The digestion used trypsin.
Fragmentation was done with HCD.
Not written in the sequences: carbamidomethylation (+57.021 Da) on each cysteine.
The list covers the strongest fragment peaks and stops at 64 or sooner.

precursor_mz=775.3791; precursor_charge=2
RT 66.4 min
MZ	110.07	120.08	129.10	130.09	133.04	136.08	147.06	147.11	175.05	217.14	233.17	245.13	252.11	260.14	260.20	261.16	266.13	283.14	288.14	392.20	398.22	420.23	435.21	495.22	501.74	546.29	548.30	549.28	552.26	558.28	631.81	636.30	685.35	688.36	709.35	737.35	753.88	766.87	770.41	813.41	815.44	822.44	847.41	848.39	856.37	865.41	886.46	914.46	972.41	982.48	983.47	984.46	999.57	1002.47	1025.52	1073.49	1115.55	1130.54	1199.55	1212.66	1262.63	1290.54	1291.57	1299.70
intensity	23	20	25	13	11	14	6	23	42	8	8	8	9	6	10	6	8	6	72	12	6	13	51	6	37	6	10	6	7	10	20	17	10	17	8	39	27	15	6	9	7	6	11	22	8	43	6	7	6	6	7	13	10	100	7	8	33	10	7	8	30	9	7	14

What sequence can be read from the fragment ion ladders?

From precursor m/z 775.3791 and charge 2+, the neutral mass comes to 1548.744 Da.

We read the y series from the C-terminus, starting from water plus a proton (19.018):
y1 147.11: +128.09 = K
y2 260.20: +113.09 = L/I
y3 420.23: +160.03 = C(+57.02)
y4 549.28: +129.05 = E
y5 636.30: +87.02 = S
y6 737.35: +101.05 = T
y7 865.41: +128.06 = Q
y8 1002.47: +137.06 = H
y9 1115.55: +113.08 = L/I
y10 1262.63: +147.08 = F
From the last y ion to the intact peptide (MH+): 287.12 = perhaps T + W (order unknown)

b series, read from the N-terminus, beginning at a proton (1.007):
b 175.05: +174.04 = residues not identified by this step
b 288.14: +113.09 = L/I
b 435.21: +147.07 = F
b 548.30: +113.09 = L/I
b 685.35: +137.05 = H
b 813.41: +128.06 = Q
b 914.46: +101.05 = T
b 1130.54: +216.08 = perhaps D + T, or E + S (order unknown)
MH+ - H2O - last b ion: 401.20 = residues not identified by this step

That gives [174.04 Da]LFLHQTSECLK; these steps do not settle the rest. L stands for leucine or isoleucine, which have the same mass.

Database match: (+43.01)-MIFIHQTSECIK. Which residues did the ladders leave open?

(+43.01)-M accounts for the 174.04 gap (calc. 174.046).
Calculated mass 1548.743 Da; observed 1548.744 Da.

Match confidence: near certain, 99%
Explained peaks:
ion	m/z
y8	1002.47
b2	288.14
b3	435.21
y7	865.41
b1	175.05
y6	737.35
y8^2+	501.74
y9	1115.55
y10	1262.63
y1-18	129.10
y1	147.11
imm H	110.07
y7-17	848.39
y10^2+	631.81
imm F	120.08
y5	636.30
y11^2+	688.36
p-17^2+	766.87
y1-17	130.09
y3	420.23
b8-17	984.46
imm C(cam)	133.04
y7-18	847.41
b9	1130.54
y9^2+	558.28
b5	685.35
y2	260.20
b4	548.30
b6	813.41
internal IF-28	233.17
internal HQ	266.13
b7	914.46
b8-18	983.47
a7	886.46
a1	147.06
internal FIH	398.22
y4	549.28
a2	260.14
internal IF	261.16